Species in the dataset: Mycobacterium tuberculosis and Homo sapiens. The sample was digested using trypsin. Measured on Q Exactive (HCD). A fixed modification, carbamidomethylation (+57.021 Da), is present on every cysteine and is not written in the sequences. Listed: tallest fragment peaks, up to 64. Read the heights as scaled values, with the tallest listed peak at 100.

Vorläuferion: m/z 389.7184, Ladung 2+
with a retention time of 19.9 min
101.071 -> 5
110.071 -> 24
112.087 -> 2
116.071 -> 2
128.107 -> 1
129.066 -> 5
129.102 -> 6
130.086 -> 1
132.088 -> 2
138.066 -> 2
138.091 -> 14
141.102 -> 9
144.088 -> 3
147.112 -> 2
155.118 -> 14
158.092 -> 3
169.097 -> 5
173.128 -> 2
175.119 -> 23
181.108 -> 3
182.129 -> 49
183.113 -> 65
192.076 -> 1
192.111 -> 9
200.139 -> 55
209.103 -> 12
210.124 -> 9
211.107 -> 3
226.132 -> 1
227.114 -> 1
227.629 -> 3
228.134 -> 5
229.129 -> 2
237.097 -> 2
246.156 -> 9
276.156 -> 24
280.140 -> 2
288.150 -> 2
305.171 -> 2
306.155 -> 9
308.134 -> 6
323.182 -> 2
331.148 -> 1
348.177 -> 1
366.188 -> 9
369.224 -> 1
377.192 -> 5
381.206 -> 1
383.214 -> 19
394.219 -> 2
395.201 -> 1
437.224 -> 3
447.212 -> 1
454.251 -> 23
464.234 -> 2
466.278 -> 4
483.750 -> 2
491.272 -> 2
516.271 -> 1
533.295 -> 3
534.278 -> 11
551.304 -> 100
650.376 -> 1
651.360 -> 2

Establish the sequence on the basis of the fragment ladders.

From precursor m/z 389.7184 and charge 2+, the neutral mass comes to 777.422 Da.

Series: y; read from: C-terminus; start: water plus a proton (19.018):
y1 175.119: +156.101 = R
y2 246.156: +71.037 = A
y3 383.214: +137.058 = H
y4 454.251: +71.037 = A
y5 551.304: +97.053 = P
y6 650.376: +99.072 = V
Difference between MH+ and the last y ion: 128.05 = Q

The matched sequence, QVPAHAR, has a theoretical mass of 777.425 Da.

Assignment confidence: firm
Peak annotations:
101.07	a1
110.07	imm(H)
112.09	imm(R-NH3)
141.10	int. PA-CO
158.09	y1-NH3
169.10	int. PA
175.12	y1
181.11	int. AH-CO
200.14	a2
209.10	int. AH
210.12	b2-H2O
211.11	b2-NH3
227.63	y4(2+)
228.13	b2
229.13	y2-NH3
246.16	y2
276.16	y5(2+)
280.14	int. AHA
306.16	int. PAH
366.19	y3-NH3
377.19	int. PAHA
381.21	p-NH3(2+)
383.21	y3
437.22	y4-NH3
454.25	y4
534.28	y5-NH3
551.30	y5
650.38	y6